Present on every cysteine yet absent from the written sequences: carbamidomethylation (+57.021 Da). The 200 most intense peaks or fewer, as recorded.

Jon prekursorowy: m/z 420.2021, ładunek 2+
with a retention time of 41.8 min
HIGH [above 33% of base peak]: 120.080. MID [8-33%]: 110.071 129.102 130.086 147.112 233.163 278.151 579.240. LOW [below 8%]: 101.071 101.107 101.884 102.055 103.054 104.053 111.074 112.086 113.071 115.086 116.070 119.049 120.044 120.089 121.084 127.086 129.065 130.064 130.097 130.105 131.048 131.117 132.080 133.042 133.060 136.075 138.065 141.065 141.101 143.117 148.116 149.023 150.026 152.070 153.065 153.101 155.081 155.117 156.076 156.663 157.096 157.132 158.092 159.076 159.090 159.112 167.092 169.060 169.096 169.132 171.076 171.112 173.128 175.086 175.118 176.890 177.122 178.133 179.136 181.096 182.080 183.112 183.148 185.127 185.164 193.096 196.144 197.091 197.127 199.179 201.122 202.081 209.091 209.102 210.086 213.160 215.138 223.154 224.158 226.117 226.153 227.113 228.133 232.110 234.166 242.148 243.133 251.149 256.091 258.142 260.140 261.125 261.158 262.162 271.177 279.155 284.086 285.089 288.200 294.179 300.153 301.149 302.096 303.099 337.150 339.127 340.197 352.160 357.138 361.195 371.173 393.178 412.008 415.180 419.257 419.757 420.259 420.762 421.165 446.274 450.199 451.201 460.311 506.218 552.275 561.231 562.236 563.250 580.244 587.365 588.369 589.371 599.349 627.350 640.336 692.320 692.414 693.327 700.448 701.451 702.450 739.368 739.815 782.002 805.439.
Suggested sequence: FLEGDMK (secure)
PTMs: none
Molecular formula: C37H58N8O12S
Theoretical neutral mass: 838.3895 Da
Precursor error: +0.2 ppm
Matched intensity: 65%
Bond coverage: 6 of 6
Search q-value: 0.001
Order not shown by the fragments: none
Ions assigned:
- 147.11: y1
- 278.15: y2
- 393.18: y3
- 450.20: y4
- 579.24: y5
- 692.32: y6
- 261.16: b2
- 129.10: y1-H2O
- 130.09: y1-NH3
- 260.14: y2-H2O
- 261.13: y2-NH3
- 561.23: y5-H2O
- 233.16: a2
- 215.14: LE-CO internal
- 243.13: LE internal
- 284.09: EGD-H2O internal
- 300.15: LEG internal
- 302.10: EGD internal
- 415.18: LEGD internal
- 101.11: imm. K
- 102.06: imm. E
- 104.05: imm. M
- 120.08: imm. F
- 121.08: imm. F 13C
- 148.12: y1 13C
- 234.17: a2 13C
- 262.16: b2 13C
- 279.16: y2 13C
- 285.09: EGD-H2O internal 13C
- 303.10: EGD internal 13C
- 451.20: y4 13C
- 562.24: y5-H2O 13C
- 580.24: y5 13C
- 693.33: y6 13C

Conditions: Sample origin: Brugia malayi. Conditions of this sample: material: microfilariae; time: microfilariae; treatment: PNGase F deglycosylation in 18O water; extract: total tryptic peptides (no enrichment). The proteins were cleaved with trypsin. Spectra were acquired by HCD fragmentation; the instrument was Q Exactive.